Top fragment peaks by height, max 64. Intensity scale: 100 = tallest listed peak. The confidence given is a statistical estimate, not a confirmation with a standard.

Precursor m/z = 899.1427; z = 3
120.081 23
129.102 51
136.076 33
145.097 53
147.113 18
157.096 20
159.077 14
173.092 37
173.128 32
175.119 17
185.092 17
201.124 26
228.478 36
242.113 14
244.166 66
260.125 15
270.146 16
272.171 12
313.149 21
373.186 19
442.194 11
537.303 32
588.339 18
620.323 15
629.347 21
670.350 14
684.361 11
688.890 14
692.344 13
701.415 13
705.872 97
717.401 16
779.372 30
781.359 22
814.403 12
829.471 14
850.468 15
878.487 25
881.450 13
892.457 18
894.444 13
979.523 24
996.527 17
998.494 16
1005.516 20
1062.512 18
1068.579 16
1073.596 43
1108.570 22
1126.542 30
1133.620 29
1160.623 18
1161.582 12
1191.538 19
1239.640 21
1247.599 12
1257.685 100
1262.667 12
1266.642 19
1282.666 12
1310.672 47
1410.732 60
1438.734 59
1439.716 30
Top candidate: TASAETPRPSQLAQPSPFQLSASVPK (99%)
Mods: none
Calculated monoisotopic mass: 2694.3977 Da
Intensity explained: 61%
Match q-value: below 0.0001
Source protein: Signal-induced proliferation-associated 1-like protein 3 (SIPA1L3, O60292)
Location: 1418-1443
Species: Homo sapiens
Observed mass: 2694.406 Da
Stretches of unproven order: T1-A2, A4-R8, P9-S10, P17-F18, S21-V24
Fragment annotation: 120.081 = imm(F); 129.102 = y1-H2O; 145.097 = a2; 147.113 = y1; 157.096 = int(PS-CO); 159.077 = int(AS); 173.092 = b2; 173.128 = int(LS-CO); 185.092 = int(PS); 201.124 = int(LS); 242.113 = b3-H2O; 244.166 = y2; 260.125 = b3; 313.149 = b4-H2O; 373.186 = int(PFQ); 442.194 = b5-H2O; 537.303 = y10^2; 588.339 = y6; 620.323 = b12^2; 629.347 = y12^2; 684.361 = y13-H2O^2; 701.415 = y7; 814.403 = b8; 829.471 = y8; 894.444 = b9-NH3; 998.494 = b10; 1073.596 = y10; 1126.542 = b11; 1160.623 = y11; 1239.640 = b12; 1257.685 = y12; 1266.642 = b25-NH3^2; 1310.672 = b13; 1410.732 = a14; 1438.734 = b14

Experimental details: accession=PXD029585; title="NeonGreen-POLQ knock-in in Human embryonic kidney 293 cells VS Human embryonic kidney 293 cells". Material from Homo sapiens was analysed. The sample: strain: HEK-293T; material: nuclear extract; extract: mNeonGreen-Trap immunoprecipitation. Digest: trypsin. Measured on Orbitrap Exploris 480 (HCD).